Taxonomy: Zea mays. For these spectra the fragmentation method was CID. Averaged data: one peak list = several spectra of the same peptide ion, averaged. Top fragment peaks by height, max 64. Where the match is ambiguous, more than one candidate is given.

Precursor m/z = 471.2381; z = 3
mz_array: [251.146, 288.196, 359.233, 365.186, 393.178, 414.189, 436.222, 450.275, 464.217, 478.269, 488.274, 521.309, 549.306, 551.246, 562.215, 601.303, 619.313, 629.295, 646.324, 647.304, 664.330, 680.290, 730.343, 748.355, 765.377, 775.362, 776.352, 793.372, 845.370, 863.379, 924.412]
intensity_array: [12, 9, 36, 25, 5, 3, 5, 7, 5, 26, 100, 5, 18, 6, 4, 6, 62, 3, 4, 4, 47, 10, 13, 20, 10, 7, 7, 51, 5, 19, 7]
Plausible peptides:
* LHNLADEMEALR (prob. 0.99)
Theoretical neutral mass: 1410.6925 Da
Share of listed intensity explained: 93%
Cleavages seen: 9 of 11
Order not fixed by the main ion series: L1-H2, L11-R12
Explained peaks: {"488.274": "y_4", "619.313": "y_5", "793.372": "b_7", "664.330": "b_6", "359.233": "y_3", "478.269": "b_4", "365.186": "b_3", "748.355": "y_6", "863.379": "y_7", "549.306": "b_5", "730.343": "y_6-H2O", "251.146": "b_2", "765.377": "a_7", "288.196": "y_2", "450.275": "a_4", "924.412": "b_8", "775.362": "b_7-H2O", "601.303": "y_5-H2O", "436.222": "internal HNLA", "521.309": "a_5", "845.370": "y_7-H2O", "646.324": "b_6-H2O", "647.304": "b_6-NH3", "414.189": "internal NLAD"}